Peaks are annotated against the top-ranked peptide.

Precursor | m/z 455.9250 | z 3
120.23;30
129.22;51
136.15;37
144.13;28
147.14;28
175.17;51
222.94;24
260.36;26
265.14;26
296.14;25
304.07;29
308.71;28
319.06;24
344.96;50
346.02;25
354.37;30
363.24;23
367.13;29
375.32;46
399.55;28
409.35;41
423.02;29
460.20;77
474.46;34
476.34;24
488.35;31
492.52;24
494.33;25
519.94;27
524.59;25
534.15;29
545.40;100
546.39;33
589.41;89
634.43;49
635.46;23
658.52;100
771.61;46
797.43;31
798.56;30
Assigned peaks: 144.13 (a2) | 175.17 (y1) | 375.32 (y3) | 488.35 (y4) | 534.15 (y10++) | 545.40 (y5) | 546.39 (y5 M+1) | 658.52 (y6) | 771.61 (y7)
Candidate sequences:
1. (cam)-GGQGTHLLGLVTR (moderate)

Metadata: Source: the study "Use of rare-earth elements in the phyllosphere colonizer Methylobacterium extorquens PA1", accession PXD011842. The sample derives from Methylorubrum extorquens PA1. Experimental condition: strain: PA1; material: bacterial cells. Enzyme used for proteolysis: trypsin. Note that the data were acquired on Orbitrap Fusion with HCD fragmentation. Fragments were measured at unit resolution, so match them within 0.5 m/z.